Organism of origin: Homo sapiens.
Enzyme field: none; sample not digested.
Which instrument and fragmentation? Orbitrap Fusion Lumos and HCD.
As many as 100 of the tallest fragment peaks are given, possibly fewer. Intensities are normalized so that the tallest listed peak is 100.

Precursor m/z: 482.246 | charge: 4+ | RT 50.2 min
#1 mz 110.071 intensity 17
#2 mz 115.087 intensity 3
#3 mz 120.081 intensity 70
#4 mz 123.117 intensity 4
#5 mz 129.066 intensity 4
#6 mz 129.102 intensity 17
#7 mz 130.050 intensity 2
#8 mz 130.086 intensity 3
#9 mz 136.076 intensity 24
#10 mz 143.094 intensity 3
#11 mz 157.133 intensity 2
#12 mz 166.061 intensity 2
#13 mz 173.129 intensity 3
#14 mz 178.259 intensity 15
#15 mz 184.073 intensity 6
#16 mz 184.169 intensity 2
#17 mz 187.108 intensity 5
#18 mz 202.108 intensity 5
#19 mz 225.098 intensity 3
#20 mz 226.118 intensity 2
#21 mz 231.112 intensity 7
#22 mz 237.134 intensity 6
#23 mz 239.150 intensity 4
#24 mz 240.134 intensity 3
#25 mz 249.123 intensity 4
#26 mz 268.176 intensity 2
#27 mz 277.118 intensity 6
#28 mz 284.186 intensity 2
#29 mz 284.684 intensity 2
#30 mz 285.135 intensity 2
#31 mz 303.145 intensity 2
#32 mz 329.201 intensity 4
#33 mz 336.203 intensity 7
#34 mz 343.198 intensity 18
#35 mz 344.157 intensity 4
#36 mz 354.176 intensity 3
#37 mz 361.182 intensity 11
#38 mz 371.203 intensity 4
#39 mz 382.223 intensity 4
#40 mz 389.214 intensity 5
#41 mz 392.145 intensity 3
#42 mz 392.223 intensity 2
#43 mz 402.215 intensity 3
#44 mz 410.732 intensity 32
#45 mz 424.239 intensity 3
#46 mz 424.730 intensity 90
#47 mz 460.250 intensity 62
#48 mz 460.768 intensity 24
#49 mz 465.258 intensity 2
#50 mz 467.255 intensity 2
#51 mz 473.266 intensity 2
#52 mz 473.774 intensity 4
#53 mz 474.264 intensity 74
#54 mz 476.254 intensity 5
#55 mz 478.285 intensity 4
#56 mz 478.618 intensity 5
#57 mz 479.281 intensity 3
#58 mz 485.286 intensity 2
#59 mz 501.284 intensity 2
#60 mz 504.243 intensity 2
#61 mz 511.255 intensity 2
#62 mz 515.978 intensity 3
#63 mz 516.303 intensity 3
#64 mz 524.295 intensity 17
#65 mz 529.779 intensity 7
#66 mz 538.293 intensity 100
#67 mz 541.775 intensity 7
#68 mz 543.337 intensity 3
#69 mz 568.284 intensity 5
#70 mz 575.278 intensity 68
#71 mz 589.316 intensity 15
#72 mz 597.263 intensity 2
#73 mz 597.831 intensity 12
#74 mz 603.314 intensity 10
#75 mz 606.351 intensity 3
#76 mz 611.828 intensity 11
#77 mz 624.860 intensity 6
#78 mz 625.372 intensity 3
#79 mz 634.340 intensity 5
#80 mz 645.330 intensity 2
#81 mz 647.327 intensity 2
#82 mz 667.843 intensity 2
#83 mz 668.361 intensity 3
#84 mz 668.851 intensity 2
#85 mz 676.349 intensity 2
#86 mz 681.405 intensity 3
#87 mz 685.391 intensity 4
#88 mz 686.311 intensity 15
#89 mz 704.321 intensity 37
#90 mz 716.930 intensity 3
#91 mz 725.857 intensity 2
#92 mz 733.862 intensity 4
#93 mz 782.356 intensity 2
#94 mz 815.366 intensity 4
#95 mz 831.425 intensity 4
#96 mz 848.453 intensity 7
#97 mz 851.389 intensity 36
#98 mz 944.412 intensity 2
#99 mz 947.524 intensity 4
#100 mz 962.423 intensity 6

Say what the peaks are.
120.081: imm F; 136.076: imm Y; 237.134: b2-NH3; 249.123: internal-FE-CO; 277.118: internal-FE; 343.198: b6^2; 344.157: y3-NH3; 361.182: y3; 371.203: internal-DVR; 392.145: internal-FED; 424.730: b7^2; 460.250: y4; 465.258: b8-H2O^2; 474.264: b8^2; 504.243: internal-VQFE; 529.779: b9-NH3^2; 538.293: b9^2; 575.278: y5; 603.314: b10-NH3^2; 611.828: b10^2; 668.361: b6-NH3; 676.349: b11^2; 685.391: b6; 686.311: y6-H2O; 704.321: y6; 733.862: b12^2; 831.425: b7-NH3; 848.453: b7; 851.389: y7; 947.524: b8; 962.423: y8-NH3

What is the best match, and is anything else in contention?
RPRGFAYVQFEDVRDA
Confidence in the match: 0.99

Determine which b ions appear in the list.
b6, b7, b8, b9, b10, b11 and b12.

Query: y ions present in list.
y3, y4, y5, y6 and y7.

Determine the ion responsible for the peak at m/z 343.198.
m/z 343.198 represents b6^2, namely the first 6 residues (RPRGFA), charge 2+.